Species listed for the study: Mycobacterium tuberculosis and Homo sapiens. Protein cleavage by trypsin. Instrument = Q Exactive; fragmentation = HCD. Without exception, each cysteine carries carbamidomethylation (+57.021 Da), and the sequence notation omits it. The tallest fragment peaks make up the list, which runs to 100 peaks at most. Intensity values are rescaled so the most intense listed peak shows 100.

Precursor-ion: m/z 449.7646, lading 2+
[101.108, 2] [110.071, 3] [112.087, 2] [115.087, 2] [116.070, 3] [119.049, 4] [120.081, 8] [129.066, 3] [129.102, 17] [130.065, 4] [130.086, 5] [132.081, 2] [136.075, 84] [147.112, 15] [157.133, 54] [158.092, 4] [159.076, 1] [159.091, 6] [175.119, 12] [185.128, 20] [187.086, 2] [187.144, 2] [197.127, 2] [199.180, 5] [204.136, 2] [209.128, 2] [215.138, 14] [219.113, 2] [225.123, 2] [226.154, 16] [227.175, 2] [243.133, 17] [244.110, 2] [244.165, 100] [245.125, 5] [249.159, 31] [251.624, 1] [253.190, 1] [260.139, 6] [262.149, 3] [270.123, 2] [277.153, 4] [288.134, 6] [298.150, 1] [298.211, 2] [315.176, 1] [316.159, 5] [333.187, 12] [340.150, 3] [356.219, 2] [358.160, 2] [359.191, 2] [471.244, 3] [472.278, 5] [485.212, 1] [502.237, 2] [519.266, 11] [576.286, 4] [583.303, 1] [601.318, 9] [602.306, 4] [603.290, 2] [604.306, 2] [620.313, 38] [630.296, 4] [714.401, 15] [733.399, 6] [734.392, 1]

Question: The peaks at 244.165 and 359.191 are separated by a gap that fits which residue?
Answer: With a residue mass of 115.027, aspartate (D) matches the gap of 115.026.

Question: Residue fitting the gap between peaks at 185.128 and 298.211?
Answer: Observed 113.083, residue mass 113.084, matched to leucine or isoleucine (L/I).

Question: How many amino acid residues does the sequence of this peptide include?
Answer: The peptide is 8 residues long.

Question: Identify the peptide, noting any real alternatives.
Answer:
  ALLELDPK (secure)

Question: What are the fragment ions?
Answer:
K immonium	101.108
y1-18	129.102
y1-17	130.086
y1	147.112
a2	157.133
b2	185.128
y2-18	226.154
y2	244.165
b3	298.211
internal-ELD-18	340.150
internal-LLE	356.219
internal-ELD	358.160
y3	359.191
internal-LELD	471.244
y4	472.278
y5-18	583.303
y5	601.318
y6	714.401

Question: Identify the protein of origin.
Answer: Mucin-5B (MUC5B, Q9HC84, Homo sapiens), residues 191 to 198.